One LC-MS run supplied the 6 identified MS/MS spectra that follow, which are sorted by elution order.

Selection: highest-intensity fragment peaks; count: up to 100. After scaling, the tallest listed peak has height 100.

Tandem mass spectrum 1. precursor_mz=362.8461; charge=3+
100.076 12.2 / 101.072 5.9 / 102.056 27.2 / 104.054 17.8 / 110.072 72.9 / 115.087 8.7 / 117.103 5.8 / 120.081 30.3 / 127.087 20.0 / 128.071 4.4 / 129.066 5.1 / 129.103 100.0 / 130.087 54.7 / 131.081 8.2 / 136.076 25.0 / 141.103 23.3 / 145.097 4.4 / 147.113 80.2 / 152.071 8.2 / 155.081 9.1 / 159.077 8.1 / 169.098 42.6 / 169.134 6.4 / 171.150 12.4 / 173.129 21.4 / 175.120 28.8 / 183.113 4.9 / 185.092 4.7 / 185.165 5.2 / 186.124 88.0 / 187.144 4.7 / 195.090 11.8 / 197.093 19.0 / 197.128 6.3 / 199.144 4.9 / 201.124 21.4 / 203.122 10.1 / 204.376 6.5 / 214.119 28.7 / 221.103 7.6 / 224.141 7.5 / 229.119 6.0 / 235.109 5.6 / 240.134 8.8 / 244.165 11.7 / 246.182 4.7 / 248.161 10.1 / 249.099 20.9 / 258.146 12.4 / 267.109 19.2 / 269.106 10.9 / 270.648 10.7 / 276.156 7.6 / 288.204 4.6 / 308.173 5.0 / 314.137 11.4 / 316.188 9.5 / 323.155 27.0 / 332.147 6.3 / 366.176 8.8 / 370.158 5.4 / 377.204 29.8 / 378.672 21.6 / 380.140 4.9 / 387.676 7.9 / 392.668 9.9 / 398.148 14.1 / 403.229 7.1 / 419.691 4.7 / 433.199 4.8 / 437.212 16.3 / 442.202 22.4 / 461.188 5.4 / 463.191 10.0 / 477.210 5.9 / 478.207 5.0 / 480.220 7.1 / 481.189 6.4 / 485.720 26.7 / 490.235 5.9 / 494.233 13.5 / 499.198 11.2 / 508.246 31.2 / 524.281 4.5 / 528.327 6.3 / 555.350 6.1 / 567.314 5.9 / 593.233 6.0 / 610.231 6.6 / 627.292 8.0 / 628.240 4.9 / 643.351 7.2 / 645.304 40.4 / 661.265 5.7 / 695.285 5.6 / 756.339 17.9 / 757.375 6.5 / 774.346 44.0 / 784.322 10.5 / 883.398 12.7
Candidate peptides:
1) VNVEHMTEK (99%)
Calculated mass: 1085.5175 Da
Backbone bonds with an ion: 8 of 8
Precursor neutral mass: 1085.516 Da
Peaks accounted for: y1 +K 147.113, y2 +E 276.156, y3 +T 377.204, y4 +M 508.246, y5 +H 645.304, y5^2 323.155, y6 +E 774.346, y6^2 387.676, y7^2 +V 437.212, y8^2 +N 494.233, b2 +VN 214.119, y1-18 129.103, y1-17 130.087, y2-18 258.146, y4-18 490.235, y5-18 627.292, y6-18 756.339, y6-18^2 378.672, y8-17^2 485.720, b2-17 197.093, a2 186.124, internal VE-28 201.124, internal VE 229.119, internal EH-18 249.099, internal EH 267.109, internal HM 269.106, internal VEH 366.176, internal HMT 370.158, internal EHM-18 380.140, internal EHM 398.148, internal NVEH 480.220, internal EHMT 499.198, imm(E) 102.056, imm(M) 104.054, imm(H) 110.072

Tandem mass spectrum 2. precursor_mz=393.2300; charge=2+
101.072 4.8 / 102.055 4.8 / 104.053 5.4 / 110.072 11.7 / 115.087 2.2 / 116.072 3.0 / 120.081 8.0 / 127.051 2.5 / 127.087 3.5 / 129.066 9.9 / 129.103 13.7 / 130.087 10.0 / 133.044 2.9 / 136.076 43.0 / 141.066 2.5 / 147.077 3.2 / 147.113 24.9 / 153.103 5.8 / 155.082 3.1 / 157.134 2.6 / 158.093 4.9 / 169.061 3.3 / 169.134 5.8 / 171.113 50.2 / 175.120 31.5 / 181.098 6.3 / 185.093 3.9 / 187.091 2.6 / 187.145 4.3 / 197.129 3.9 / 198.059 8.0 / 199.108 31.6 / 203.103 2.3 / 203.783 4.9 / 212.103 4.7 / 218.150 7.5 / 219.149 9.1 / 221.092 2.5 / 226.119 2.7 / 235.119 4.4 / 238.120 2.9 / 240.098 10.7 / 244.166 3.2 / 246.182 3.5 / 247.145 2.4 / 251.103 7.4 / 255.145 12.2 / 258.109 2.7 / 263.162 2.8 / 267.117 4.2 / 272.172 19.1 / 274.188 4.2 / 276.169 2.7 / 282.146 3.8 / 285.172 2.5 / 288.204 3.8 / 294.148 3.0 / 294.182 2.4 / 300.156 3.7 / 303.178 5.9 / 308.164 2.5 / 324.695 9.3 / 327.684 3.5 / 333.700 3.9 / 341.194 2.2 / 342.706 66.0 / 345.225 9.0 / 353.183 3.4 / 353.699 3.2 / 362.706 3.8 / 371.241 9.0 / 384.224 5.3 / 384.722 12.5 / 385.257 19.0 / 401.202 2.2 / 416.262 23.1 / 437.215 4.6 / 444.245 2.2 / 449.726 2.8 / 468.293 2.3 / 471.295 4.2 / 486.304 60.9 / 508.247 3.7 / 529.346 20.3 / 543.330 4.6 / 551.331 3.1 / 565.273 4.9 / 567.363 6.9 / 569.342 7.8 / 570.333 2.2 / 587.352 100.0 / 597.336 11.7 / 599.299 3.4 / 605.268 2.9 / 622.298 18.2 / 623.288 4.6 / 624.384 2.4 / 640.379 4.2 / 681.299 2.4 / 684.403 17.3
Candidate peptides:
1) TPTTLPR (99%)
Calculated mass: 784.4443 Da
Backbone bonds with an ion: 6 of 6
Precursor neutral mass: 784.445 Da
Peaks accounted for: y1 +R 175.120, y2 +P 272.172, y3 +L 385.257, y4 +T 486.304, y5 +T 587.352, y5^2 294.182, y6 +P 684.403, y6^2 342.706, b2 +TP 199.108, b3 +T 300.156, b4 +T 401.202, y1-17 158.093, y2-17 255.145, y4-18 468.293, y5-18 569.342, y5-18^2 285.172, y6-18^2 333.700, b2-18 181.098, b3-18 282.146, a2 171.113, p-18^2 384.224, internal TT-18 185.093, internal TT 203.103

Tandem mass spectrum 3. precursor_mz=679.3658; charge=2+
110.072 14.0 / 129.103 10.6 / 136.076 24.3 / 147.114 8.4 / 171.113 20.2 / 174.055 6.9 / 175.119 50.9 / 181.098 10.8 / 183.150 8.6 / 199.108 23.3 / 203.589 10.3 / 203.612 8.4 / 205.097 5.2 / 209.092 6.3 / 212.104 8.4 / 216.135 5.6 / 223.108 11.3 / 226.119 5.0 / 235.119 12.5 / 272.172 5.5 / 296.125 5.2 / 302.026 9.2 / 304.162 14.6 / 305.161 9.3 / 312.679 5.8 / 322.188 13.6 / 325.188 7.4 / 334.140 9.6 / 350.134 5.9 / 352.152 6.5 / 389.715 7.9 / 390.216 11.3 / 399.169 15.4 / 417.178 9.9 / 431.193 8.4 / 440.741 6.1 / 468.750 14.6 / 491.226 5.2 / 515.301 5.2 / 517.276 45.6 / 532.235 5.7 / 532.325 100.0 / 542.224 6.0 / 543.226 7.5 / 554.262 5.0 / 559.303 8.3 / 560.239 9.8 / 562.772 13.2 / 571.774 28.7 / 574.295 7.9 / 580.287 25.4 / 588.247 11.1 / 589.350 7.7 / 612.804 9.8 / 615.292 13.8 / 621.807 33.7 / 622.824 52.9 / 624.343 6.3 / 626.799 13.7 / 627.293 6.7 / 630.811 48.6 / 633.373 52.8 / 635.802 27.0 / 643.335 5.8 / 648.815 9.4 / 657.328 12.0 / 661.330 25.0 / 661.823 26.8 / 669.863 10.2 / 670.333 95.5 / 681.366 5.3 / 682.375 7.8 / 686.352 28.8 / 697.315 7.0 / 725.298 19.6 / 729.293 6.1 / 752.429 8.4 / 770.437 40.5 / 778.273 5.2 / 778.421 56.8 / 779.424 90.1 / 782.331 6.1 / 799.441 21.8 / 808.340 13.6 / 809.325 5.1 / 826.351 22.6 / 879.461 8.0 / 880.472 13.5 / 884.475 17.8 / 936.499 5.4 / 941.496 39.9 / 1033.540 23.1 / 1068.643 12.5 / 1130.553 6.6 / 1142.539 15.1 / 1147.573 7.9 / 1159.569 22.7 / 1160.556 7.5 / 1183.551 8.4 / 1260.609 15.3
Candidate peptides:
1) IPNPHLGPVEER (99%)
Calculated mass: 1356.7150 Da
Backbone bonds with an ion: 8 of 11
Precursor neutral mass: 1356.717 Da
Peaks accounted for: y1 +R 175.119, y2 +E 304.162, y6 686.352, y7 +L 799.441, y8 +H 936.499, y8^2 468.750, y9 +P 1033.540, y9^2 517.276, y10 +N 1147.573, y10^2 574.295, y11^2 +P 622.824, b3 +IPN 325.188, b5 +PH 559.303, y10-17 1130.553, a2 183.150, imm(H) 110.072

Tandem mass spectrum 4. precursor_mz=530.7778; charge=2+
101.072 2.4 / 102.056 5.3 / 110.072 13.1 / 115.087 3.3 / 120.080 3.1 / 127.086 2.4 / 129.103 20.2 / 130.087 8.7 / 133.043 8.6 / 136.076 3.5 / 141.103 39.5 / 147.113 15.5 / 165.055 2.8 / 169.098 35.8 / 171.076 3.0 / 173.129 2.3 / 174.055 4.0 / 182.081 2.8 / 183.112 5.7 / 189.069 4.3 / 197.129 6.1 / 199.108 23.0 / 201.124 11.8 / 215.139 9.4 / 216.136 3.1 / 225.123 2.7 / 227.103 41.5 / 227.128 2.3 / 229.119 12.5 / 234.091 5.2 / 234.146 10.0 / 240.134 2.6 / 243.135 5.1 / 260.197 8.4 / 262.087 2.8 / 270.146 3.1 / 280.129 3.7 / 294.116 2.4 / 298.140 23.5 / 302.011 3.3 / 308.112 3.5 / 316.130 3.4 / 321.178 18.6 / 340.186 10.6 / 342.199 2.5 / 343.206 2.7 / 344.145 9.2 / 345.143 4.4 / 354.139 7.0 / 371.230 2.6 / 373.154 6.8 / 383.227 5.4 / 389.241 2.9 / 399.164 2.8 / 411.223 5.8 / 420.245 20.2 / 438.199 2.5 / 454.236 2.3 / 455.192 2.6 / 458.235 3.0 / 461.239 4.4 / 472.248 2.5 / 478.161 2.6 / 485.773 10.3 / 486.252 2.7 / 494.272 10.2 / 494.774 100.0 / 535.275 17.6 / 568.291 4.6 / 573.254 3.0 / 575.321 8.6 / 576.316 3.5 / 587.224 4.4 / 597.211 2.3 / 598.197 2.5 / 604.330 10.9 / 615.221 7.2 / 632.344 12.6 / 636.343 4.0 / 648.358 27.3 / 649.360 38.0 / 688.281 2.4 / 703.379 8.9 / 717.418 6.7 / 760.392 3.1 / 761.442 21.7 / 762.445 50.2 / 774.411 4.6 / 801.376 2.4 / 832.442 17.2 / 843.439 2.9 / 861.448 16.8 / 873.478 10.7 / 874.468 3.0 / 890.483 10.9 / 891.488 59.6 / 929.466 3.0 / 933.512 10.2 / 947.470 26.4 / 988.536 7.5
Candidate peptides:
1) IDDLSQEIK (90%)
Calculated mass: 1059.5448 Da
Backbone bonds with an ion: 7 of 8
Precursor neutral mass: 1059.541 Da
Peaks accounted for: y1 +K 147.113, y2 +I 260.197, y3 +E 389.241, y5 +SQ 604.330, y6 +L 717.418, y7 +D 832.442, y8 +D 947.470, b2 +ID 229.119, b3 +D 344.145, y1-18 129.103, y1-17 130.087, y3-18 371.230, y8-18 929.466, a2 201.124, imm(Q) 101.072, imm(E) 102.056
Further peaks fit a co-eluting peptide: APEIIDVSSK (2+, m/z 529.79): b2 169.098, y2 234.146, b3 298.140, y3 321.178, b4 411.223, y4 420.245, y5 535.275, y6 648.358, y7 761.442, y8 890.483

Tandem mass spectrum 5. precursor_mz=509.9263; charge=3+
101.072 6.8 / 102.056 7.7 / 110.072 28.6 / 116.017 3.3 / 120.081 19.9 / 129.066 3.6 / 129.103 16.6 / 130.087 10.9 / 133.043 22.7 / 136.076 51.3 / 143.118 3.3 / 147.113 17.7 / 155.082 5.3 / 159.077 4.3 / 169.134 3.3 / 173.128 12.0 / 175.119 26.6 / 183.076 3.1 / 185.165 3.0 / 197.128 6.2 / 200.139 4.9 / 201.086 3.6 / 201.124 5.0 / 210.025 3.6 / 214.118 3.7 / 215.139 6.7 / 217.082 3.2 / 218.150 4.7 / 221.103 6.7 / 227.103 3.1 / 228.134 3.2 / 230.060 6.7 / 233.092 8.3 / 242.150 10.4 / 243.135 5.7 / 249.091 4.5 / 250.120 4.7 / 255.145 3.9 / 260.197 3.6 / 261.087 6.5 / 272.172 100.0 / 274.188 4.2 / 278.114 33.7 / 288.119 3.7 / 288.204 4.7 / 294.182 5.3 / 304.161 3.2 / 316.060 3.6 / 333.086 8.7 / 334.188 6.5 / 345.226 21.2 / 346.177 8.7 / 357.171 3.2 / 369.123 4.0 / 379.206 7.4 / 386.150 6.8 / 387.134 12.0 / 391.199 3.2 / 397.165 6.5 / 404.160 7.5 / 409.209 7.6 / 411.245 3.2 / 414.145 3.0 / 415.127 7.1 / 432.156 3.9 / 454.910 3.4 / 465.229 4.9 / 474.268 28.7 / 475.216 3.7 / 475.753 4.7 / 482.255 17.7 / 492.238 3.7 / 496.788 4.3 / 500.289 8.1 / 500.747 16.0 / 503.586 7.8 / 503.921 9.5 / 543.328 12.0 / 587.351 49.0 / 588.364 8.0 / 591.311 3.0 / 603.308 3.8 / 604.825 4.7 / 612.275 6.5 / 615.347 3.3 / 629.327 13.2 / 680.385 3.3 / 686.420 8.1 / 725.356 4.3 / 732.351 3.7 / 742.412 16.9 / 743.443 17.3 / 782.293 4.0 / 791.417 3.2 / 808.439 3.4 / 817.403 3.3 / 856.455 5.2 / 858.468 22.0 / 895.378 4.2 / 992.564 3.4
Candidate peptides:
1) M[Oxidation]TASEALQHPWLK (99%)
Calculated mass: 1526.7551 Da
Backbone bonds with an ion: 8 of 12
Precursor neutral mass: 1526.757 Da
Peaks accounted for: y1 +K 147.113, y2 +L 260.197, y4 +PW 543.328, y4^2 272.172, y5 +H 680.385, y6 +Q 808.439, y8 +AL 992.564, y8^2 496.788, y10^2 +SE 604.825, b2 +M[Oxidation]T 249.091, y1-18 129.103, y1-17 130.087, y6-17 791.417, p-18^3 503.921, internal ASE 288.119, internal LQH 379.206, imm(Q) 101.072, imm(E) 102.056, imm(H) 110.072

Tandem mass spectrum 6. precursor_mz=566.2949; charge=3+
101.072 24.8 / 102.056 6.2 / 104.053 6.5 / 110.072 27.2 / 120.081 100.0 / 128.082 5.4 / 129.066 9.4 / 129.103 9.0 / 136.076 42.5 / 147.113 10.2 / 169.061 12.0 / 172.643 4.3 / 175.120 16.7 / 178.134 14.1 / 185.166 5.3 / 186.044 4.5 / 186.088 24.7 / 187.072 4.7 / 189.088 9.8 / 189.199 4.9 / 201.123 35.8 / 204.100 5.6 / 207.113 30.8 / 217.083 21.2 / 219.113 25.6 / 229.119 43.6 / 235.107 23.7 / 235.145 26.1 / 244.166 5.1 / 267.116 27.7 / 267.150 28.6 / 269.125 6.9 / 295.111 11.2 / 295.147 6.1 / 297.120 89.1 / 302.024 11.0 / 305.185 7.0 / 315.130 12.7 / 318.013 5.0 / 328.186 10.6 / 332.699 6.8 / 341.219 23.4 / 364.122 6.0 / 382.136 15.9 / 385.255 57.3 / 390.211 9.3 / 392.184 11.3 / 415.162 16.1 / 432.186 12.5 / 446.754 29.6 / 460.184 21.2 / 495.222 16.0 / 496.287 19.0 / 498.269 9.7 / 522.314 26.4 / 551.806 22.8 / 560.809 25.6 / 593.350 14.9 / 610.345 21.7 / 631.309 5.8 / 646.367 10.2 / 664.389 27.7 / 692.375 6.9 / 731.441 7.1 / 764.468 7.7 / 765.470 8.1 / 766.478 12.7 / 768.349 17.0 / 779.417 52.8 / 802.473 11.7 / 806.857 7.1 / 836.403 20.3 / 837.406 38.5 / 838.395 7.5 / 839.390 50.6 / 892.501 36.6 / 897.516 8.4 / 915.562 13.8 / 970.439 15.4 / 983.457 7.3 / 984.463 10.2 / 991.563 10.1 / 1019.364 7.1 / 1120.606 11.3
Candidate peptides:
1) EGQYVEVLDAAHPLR (99%)
Calculated mass: 1695.8580 Da
Backbone bonds with an ion: 12 of 14
Precursor neutral mass: 1695.863 Da
Peaks accounted for: y1 +R 175.120, y3 +PL 385.255, y4 +H 522.314, y5 +A 593.350, y6 +A 664.389, y6^2 332.699, y7 +D 779.417, y7^2 390.211, y8 +L 892.501, y8^2 446.754, y9 +V 991.563, y9^2 496.287, y10 +E 1120.606, y10^2 560.809, y11^2 +V 610.345, b2 +EG 187.072, b3 +Q 315.130, y10-18^2 551.806, b2-18 169.061, b3-18 297.120, b4-18 460.184, a1 102.056, internal VEV 328.186, internal YVE 392.184, imm(Q) 101.072, imm(H) 110.072, imm(Y) 136.076

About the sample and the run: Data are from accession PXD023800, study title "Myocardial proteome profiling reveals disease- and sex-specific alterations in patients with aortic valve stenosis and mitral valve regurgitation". Derived from Homo sapiens. SDS lysis, bead homogenisation, SP3 clean-up, trypsin/LysC digestion, StageTips; pooled peptide reference; nanoLC C18 200-min gradient; Q Exactive HF-X Top20 DDA (reference) or Orbitrap Fusion (individual samples); label-free. Experimental condition: run type: pooled QC; method: Q Exactive HF-X, label-free data-dependent acquisition, unfractionated. The proteins were cleaved with trypsin. Method used for fragmentation: HCD.